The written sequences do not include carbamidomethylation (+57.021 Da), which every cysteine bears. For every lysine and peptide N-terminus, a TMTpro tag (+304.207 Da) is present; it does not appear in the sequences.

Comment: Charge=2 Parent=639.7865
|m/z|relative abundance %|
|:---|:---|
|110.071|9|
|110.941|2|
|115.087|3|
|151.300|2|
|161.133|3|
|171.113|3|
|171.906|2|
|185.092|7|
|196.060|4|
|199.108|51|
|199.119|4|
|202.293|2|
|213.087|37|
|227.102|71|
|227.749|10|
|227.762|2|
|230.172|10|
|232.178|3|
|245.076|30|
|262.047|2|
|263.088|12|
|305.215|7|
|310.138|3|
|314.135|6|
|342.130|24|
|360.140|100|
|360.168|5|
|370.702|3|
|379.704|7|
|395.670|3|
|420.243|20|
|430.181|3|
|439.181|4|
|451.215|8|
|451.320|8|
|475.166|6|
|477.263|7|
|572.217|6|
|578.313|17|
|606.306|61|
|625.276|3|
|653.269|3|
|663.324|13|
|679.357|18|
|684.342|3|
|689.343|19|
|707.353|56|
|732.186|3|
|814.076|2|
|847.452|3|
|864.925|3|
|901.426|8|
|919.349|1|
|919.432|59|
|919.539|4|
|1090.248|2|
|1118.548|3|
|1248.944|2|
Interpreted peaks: 263.09 = y2; 360.14 = y3; 475.17 = y4; 572.22 = y5; 420.24 = b1; 477.26 = b2; 606.31 = b3; 707.35 = b4; 919.43 = b6; 245.08 = y2-H2O; 342.13 = y3-H2O; 689.34 = b4-H2O; 901.43 = b6-H2O; 578.31 = a3; 679.36 = a4; 171.11 = internal-TP-CO; 185.09 = internal-PD-CO; 199.11 = internal-TP; 213.09 = internal-PD; 227.10 = internal-PE; 310.14 = internal-PDP; 314.14 = internal-TPD; 439.18 = internal-PDPE; 305.22 = tag ion
Best match: DGETPDPED
Probability correct: 99%
Alternatives: none
Modifications: only the fixed ones; Molecular formula: C46[13C]7H80N10[15N]2O24; Calculated mass: 1277.5584 Da; Error: +0.0 ppm; Matched intensity: 82%; Bond coverage: 7 of 8; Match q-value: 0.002; Taxon: Homo sapiens; Termini: one end was not made by the enzyme; Stretches of unproven order: E8-D9

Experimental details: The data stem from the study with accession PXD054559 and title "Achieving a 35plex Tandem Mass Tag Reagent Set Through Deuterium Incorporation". Derived from Homo sapiens. Sample conditions: material: cells. Digestion of the proteins employed trypsin. Peptide fragmentation: HCD.